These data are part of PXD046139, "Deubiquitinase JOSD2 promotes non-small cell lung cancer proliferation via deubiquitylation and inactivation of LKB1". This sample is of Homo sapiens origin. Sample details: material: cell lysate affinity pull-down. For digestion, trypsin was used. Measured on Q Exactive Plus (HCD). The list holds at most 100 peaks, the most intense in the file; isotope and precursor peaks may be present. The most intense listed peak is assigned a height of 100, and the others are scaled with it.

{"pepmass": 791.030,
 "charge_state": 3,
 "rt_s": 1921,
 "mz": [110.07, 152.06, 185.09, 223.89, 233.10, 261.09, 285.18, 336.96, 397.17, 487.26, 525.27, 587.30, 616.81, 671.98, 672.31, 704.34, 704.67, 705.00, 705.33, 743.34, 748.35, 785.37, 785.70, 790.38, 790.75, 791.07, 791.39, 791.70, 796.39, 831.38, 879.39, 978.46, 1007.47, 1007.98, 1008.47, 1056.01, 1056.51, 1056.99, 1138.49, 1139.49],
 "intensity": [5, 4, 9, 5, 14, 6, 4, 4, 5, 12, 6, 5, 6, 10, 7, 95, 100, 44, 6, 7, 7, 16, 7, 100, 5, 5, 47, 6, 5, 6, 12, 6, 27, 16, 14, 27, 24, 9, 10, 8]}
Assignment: EMPPSDKTPLHC(+57.02)VMEVDTER
How sure: 90%
Molecular formula: C98H159N27O35S3
Share of listed intensity explained: 66%
Backbone bonds with an ion: 7 of 19
Species: Homo sapiens
Measured neutral mass: 2370.068 Da
Residues the ladder does not order: E1-M2, P4-T8, P9-H11, E15-R20
Interpreted peaks: 704.67 y18^3 M+1, 704.34 y18^3, 705.00 y18^3 M+2, 1056.01 y18^2, 1007.47 y17^2, 1056.51 y18^2 M+1, 1007.98 y17^2 M+1, 785.37 parent-NH3^3, 233.10 a2, 1008.47 y17^2 M+2, 879.39 y7, 1138.49 y9, 185.09 internal-PS, 1139.49 y9 M+1, 785.70 parent-NH3^3 M+1, 748.35 y6, 743.34 y12^2, 261.09 b2, 705.33 y18^3 M+3, 525.27 internal-PPSDK, 978.46 y8, 397.17 internal-HC(+57.02)V, 110.07 imm(H)